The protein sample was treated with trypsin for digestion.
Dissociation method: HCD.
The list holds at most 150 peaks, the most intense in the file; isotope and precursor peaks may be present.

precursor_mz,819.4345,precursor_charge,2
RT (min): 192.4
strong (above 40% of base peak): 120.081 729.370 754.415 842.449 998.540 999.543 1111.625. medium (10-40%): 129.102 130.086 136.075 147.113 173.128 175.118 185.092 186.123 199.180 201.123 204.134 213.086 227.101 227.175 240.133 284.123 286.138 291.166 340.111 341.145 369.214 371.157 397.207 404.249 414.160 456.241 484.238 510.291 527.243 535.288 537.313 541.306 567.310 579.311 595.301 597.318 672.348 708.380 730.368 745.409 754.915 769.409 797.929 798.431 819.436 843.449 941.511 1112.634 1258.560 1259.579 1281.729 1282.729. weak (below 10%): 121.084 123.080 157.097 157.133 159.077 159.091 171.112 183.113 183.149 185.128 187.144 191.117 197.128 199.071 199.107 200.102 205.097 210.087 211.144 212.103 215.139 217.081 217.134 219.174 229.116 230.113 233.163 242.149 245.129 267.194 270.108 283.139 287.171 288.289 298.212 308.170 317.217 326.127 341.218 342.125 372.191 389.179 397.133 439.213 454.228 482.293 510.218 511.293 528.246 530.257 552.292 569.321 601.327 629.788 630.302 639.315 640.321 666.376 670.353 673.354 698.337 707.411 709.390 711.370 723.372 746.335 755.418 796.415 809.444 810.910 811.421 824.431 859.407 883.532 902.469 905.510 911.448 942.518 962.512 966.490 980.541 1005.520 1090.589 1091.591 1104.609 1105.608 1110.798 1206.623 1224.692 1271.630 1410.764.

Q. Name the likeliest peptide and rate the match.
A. (carb)-SPEGLLGVLGHMLSGK
Match confidence: 99%

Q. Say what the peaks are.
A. 129.102 y1-H2O, 130.086 y1-NH3, 147.113 y1, 157.097 internal-GV, 171.112 internal-GL, 173.128 internal-LS-CO, 183.113 internal-LS-H2O, 186.123 y2-H2O, 199.107 internal-PE-CO, 199.180 internal-LL-CO, 200.102 a2, 201.123 internal-LS, 204.134 y2, 210.087 b2-H2O, 217.134 internal-ML-CO, 227.101 internal-PE, 227.175 internal-LL, 245.129 internal-ML, 284.123 internal-PEG, 291.166 y3, 308.170 internal-LGH, 326.127 internal-GHM, 341.218 internal-GLLG, 397.207 internal-PEGL, 404.249 y4, 414.160 b4, 439.213 internal-LGHM, 510.291 internal-PEGLL, 511.293 internal-PEGLL+i, 527.243 b5, 528.246 b5+i, 535.288 y5, 552.292 b11(2+), 567.310 internal-PEGLLG, 672.348 y6, 673.354 y6+i, 729.370 y7, 730.368 y7+i, 745.409 y15-H2O(2+), 754.415 y15(2+), 754.915 y15(2+)+i, 755.418 y15(2+)+2i, 796.415 b8, 819.436 precursor(2+), 842.449 y8, 843.449 y8+i, 941.511 y9, 942.518 y9+i, 998.540 y10, 999.543 y10+i, 1111.625 y11, 1112.634 y11+i, 1281.729 y13, 1282.729 y13+i, 1410.764 y14